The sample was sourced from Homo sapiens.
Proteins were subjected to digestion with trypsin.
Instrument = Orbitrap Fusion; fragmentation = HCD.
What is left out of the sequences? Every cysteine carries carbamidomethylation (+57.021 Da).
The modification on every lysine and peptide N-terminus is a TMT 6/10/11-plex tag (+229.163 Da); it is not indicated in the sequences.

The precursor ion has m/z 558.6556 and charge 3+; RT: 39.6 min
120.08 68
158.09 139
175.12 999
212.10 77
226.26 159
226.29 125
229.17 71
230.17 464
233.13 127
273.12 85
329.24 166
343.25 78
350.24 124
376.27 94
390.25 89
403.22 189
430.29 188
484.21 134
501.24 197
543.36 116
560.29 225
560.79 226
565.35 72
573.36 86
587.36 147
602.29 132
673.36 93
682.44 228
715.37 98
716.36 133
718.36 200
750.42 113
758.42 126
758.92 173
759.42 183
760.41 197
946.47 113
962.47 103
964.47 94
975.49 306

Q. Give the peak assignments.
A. 175.12 [y1]; 501.24 [y4]; 602.29 [y5]; 715.37 [y6]; 975.49 [y8]; 673.36 [y11^2]; 329.24 [b1]; 430.29 [b2]; 350.24 [b4^2]; 587.36 [b8^2]; 750.42 [b11^2]; 158.09 [y1-17]; 273.12 [y2-17]; 484.21 [y4-17]; 682.44 [b4-17]; 390.25 [b5-17^2]; 212.10 [internal PN]; 230.17 [tag ion]

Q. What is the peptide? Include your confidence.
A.
- VTLRPYLTPNDR	secure, 99%

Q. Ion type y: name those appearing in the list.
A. y1, y4, y5, y6, y8 and y11.

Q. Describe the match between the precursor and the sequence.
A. The calculated m/z comes out at 558.6561, for an error of -0.8 ppm.

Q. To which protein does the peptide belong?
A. Aminopeptidase N (ANPEP, P15144), residues 87 to 98.